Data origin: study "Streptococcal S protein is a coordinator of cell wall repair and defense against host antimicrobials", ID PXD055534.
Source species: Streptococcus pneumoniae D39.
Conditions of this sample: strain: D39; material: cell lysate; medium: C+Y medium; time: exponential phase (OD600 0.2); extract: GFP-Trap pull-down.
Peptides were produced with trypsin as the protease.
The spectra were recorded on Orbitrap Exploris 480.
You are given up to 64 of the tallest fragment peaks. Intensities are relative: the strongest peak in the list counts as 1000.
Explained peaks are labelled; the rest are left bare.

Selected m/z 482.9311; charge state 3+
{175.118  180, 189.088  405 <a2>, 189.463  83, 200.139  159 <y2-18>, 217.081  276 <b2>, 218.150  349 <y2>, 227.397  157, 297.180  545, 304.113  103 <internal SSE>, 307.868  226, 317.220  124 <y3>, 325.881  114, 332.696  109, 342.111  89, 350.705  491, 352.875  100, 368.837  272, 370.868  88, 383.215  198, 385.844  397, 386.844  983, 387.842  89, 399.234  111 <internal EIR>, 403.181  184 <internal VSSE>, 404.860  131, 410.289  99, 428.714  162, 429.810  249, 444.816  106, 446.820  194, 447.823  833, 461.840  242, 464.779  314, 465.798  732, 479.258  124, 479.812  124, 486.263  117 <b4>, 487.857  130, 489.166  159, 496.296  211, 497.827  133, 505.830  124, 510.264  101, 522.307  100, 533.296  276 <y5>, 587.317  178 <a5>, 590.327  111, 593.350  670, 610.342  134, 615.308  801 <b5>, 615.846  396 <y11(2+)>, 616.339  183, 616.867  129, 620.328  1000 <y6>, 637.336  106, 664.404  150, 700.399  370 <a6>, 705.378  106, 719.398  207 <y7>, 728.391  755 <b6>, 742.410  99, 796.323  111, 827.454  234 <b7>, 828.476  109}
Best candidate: SEIREIVSSEVAK (confidence 99%)
PTMs: none | Calculated mass: 1445.7726 Da | Precursor mass error: -0.8 ppm | Matched intensity: 37% | Bond coverage: 8 of 12 | Neutral mass: 1445.771 Da